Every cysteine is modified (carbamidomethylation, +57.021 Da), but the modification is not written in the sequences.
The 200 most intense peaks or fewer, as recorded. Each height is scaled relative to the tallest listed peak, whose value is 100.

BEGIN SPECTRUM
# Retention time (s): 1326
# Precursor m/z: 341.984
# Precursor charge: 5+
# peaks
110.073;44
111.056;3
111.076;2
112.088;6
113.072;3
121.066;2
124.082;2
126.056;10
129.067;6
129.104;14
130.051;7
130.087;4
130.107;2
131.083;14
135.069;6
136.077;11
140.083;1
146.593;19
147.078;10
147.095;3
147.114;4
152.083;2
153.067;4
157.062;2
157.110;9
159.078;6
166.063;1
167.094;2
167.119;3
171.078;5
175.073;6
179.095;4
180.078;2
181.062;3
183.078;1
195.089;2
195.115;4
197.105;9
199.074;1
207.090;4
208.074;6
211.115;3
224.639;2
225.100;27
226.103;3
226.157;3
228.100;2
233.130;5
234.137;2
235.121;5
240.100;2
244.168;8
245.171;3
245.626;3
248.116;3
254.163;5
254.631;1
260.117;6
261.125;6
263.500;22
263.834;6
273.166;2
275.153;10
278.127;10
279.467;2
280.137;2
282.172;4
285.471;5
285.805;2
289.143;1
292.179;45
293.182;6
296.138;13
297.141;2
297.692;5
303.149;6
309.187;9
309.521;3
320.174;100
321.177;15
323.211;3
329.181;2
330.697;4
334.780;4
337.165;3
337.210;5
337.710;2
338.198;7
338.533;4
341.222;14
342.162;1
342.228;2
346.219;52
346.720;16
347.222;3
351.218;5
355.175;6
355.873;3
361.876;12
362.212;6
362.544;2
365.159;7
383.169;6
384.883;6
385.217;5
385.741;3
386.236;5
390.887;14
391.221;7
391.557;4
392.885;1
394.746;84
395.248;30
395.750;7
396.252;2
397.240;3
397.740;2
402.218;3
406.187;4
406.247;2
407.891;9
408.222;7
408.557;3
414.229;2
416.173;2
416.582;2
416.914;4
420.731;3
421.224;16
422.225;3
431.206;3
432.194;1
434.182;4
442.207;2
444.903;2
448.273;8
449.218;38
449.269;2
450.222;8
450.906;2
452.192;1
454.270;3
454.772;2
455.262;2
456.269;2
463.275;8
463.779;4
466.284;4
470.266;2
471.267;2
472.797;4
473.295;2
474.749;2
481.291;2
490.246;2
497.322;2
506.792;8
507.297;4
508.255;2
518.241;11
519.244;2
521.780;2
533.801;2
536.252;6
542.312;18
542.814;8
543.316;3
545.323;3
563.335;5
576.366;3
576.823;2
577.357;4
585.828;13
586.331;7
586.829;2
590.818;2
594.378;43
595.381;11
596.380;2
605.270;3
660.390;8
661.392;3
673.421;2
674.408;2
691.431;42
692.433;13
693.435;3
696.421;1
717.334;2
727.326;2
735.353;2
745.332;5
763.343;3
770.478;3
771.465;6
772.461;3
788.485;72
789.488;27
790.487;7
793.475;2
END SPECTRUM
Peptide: RYESSASHPPPRPPK
Estimated probability: 99%
Matched intensity: 76%
Precursor neutral mass: 1704.884 Da
Order not shown by the fragments: R1-Y2, R12-P13
Peak identities: Imm-H = 110.073, Imm-H iso1 = 111.076, Imm-R-17 = 112.088, y1-18 = 129.104, y1-17 = 130.087, y1-18 iso1 = 130.107, internal SA-28 = 131.083, Imm-Y = 136.077, internal SS-28 = 147.078, y1 = 147.114, internal SS-18 = 157.062, internal SA = 159.078, internal PP-28 = 167.119, internal SS = 175.073, internal PP = 195.115, internal SH-28 = 197.105, internal SH-18 = 207.090, internal SH = 225.100, internal SH iso1 = 226.103, y2-18 = 226.157, internal HP = 235.121, y2 = 244.168, y2 iso1 = 245.171, internal PR = 254.163, b4-17^2+ = 260.117, y7^3+ = 263.500, y7^3+ iso1 = 263.834, internal ASH-18 = 278.127, a2 = 292.179, a2 iso1 = 293.182, internal ASH = 296.138, internal ASH iso1 = 297.141, y5^2+ = 297.692, b2-17 = 303.149, y8^3+ = 309.187, y8^3+ iso1 = 309.521, b2 = 320.174, b2 iso1 = 321.177, y3-18 = 323.211, y9^3+ = 338.198, y9^3+ iso1 = 338.533, y6^2+ = 346.219, y6^2+ iso1 = 346.720, y6^2+ iso2 = 347.222, internal PPR = 351.218, y10^3+ = 361.876, y10^3+ iso1 = 362.212, y10^3+ iso2 = 362.544, internal SASH = 383.169, y7-17^2+ = 386.236, y11^3+ = 390.887, y11^3+ iso1 = 391.221, y11^3+ iso2 = 391.557, y7^2+ = 394.746, y7^2+ iso1 = 395.248, y7^2+ iso2 = 395.750, y7^2+ iso3 = 396.252, a3 = 421.224, a3 iso1 = 422.225, b3-18 = 431.206, b3-17 = 432.194, internal PPPR = 448.273, b3 = 449.218, b3 iso1 = 450.222, y8^2+ = 463.275, y8^2+ iso1 = 463.779, y4 = 497.322, y9^2+ = 506.792, y9^2+ iso1 = 507.297, a4 = 508.255, b4-18 = 518.241, b4-18 iso1 = 519.244, y10-17^2+ = 533.801, b4 = 536.252, y10^2+ = 542.312, y10^2+ iso1 = 542.814, y10^2+ iso2 = 543.316, internal PPPRP = 545.323, y11-18^2+ = 576.823, y5-17 = 577.357, y11^2+ = 585.828, y11^2+ iso1 = 586.331, y11^2+ iso2 = 586.829, y5 = 594.378, y5 iso1 = 595.381, y5 iso2 = 596.380, b5-18 = 605.270, y6-17 = 674.408, y6 = 691.431, y6 iso1 = 692.433, y6 iso2 = 693.435, b7-18 = 763.343, y7-17 = 771.465, y7 = 788.485, y7 iso1 = 789.488, y7 iso2 = 790.487

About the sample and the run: Organism of origin: Homo sapiens. Digestion was done with trypsin. Spectra were acquired by HCD fragmentation.